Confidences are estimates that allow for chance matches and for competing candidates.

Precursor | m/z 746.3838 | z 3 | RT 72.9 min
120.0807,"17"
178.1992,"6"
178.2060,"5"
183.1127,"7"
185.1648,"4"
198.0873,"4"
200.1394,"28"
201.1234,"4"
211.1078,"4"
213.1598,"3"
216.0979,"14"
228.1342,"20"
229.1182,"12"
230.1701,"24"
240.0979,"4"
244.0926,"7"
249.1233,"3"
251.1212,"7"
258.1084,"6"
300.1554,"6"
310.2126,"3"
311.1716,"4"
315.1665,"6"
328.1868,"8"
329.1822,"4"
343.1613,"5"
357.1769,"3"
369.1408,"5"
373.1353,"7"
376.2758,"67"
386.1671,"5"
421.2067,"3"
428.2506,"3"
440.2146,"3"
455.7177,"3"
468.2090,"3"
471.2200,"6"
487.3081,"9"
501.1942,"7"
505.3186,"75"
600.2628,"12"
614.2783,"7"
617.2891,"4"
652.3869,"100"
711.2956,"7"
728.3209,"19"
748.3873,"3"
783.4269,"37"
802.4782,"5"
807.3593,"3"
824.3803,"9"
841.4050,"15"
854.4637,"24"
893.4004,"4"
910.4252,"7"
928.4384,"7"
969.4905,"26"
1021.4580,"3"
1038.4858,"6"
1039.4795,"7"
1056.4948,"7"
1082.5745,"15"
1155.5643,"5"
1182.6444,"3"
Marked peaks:
y1 +K(tmt): 376.2758
y2 +E: 505.3186
y3 +F: 652.3869
y4 +M: 783.4269
y5 +A: 854.4637
y6 +D: 969.4905
y7 +L: 1082.5745
b2 +NL: 228.1342
b3 +D: 343.1613
b4 +Q: 471.2200
b5 +E: 600.2628
b6 +Q: 728.3209
b7 +L: 841.4050
b8 +S: 928.4384
b9 +Q: 1056.4948
b10 +V: 1155.5643
y2-H2O: 487.3081
b2-NH3: 211.1078
b6-NH3: 711.2956
b7-NH3: 824.3803
b8-H2O: 910.4252
b9-H2O: 1038.4858
a2: 200.1394
a3: 315.1665
internal-LS-H2O: 183.1127
internal-VL-CO: 185.1648
internal-SQ-H2O: 198.0873
internal-LS: 201.1234
internal-VL: 213.1598
internal-SQ: 216.0979
internal-LD: 229.1182
internal-QE-H2O: 240.0979
internal-DQ: 244.0926
internal-QE: 258.1084
internal-LDA: 300.1554
internal-QLS-H2O: 311.1716
internal-VLD: 328.1868
internal-QLS: 329.1822
internal-LDQ: 357.1769
internal-DQE: 373.1353
internal-QEQ: 386.1671
internal-LSQV: 428.2506
internal-DQEQ: 501.1942
F immonium: 120.0807
whole tag: 230.1701
Top hit: NLDQEQLSQVLDAMFEK(tmt)
Est. probability: 99%
Mods: a TMT 6/10/11-plex tag on K17; Molecular formula: C94[13C]4H158N23[15N]O33S; Calculated mass: 2236.1248 Da; Precursor mass error: +2.1 ppm; Explained intensity: 89%; Cleavages seen: 15 of 16; Protein match: cAMP-dependent protein kinase type II-alpha regulatory subunit (Prkar2a, P12367); Organism: Mus musculus

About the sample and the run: The sample was sourced from Mus musculus. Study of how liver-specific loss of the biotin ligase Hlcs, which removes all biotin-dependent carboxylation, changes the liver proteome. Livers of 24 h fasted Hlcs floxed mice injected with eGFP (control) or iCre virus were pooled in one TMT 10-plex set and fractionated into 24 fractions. Sample conditions: run type: fraction series; material: liver; genotype: Hlcs floxed; time: 24 h fasted; tmt mix: eGFP-injected control and iCre-injected Hlcs liver knockout; fraction: 2. The protease used was trypsin. How were the spectra acquired? On Orbitrap Fusion Lumos, using HCD.